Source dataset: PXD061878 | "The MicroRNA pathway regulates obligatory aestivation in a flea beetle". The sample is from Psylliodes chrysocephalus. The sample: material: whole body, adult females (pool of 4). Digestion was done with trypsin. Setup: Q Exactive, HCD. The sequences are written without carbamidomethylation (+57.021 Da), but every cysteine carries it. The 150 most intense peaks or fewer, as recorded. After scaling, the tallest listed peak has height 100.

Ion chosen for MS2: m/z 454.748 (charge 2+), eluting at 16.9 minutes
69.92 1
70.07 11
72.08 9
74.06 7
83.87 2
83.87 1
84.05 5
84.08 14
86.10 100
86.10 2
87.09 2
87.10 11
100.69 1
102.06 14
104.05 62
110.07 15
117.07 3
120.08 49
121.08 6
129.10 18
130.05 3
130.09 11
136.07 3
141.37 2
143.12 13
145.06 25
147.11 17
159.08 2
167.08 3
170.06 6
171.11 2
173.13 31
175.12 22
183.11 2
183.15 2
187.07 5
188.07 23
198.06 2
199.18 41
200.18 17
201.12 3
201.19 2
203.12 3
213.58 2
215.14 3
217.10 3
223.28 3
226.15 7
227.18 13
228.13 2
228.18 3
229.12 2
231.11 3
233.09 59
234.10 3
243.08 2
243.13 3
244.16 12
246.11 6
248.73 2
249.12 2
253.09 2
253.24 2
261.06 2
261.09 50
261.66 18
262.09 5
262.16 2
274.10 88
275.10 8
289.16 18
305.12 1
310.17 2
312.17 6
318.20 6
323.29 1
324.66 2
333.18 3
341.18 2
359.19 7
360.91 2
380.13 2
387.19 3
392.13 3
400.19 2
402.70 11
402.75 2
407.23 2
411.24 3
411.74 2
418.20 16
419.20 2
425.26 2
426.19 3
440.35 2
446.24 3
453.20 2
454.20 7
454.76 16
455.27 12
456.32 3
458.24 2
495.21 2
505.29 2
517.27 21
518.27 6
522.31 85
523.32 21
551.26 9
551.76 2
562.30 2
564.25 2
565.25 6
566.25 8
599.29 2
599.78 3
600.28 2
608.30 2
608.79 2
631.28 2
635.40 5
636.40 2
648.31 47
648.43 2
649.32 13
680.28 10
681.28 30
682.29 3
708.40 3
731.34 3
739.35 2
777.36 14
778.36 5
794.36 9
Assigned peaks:
* 70.07 = Imm-P
* 84.05 = Imm-E-H2O
* 86.10 = Imm-L/I
* 87.10 = Imm-L/I iso1
* 102.06 = Imm-E
* 110.07 = Imm-H
* 117.07 = a2
* 145.06 = b2
* 175.12 = y1
* 246.11 = a3
* 261.66 = y4++
* 262.16 = y4++ iso1
* 274.10 = b3
* 275.10 = b3 iso1
* 312.17 = y2
* 318.20 = y5++
* 359.19 = a4
* 387.19 = b4
* 411.24 = y7++
* 411.74 = y7++ iso1
* 425.26 = y3
* 446.24 = parent-NH3++
* 505.29 = y4-NH3
* 522.31 = y4
* 523.32 = y4 iso1
* 635.40 = y5
* 636.40 = y5 iso1
Proposed peptide: SGEIPLHR (0.90)
PTMs: none | Molecular formula: C39H65N13O12 | Share of listed intensity explained: 35% | Bond coverage: 7 of 7 | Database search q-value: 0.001 | From protein: isopentenyl-diphosphate Delta-isomerase (PSYICH_LOCUS7914, A0A9P0CYU7) | Neutral mass: 907.481 Da | Order taken from the database: none